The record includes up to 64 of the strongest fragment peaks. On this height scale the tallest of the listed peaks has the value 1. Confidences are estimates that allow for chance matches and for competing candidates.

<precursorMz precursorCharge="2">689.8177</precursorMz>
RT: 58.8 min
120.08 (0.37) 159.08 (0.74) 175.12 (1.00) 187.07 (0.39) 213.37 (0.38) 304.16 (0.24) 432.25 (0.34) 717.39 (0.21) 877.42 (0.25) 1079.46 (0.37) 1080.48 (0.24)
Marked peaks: 175.12 [y1]; 432.25 [y4]; 717.39 [y7]; 877.42 [y8]; 1079.46 [y10]; 187.07 [b2]; 159.08 [a2]
Candidate: DALSDC(cam)GLDVSAR
Confidence in the match: almost certain, 99%
PTMs: carbamidomethylation on C6
Mass error: +1.0 ppm
Share of listed intensity explained: 73%
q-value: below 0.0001
Precursor neutral mass: 1377.621 Da

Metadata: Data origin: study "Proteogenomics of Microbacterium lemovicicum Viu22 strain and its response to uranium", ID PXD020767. Species of origin: Microbacterium sp. LEw-1055. Conditions of this sample: strain: Viu22. Digestion of the proteins employed trypsin. Instrument of acquisition: Q Exactive HF.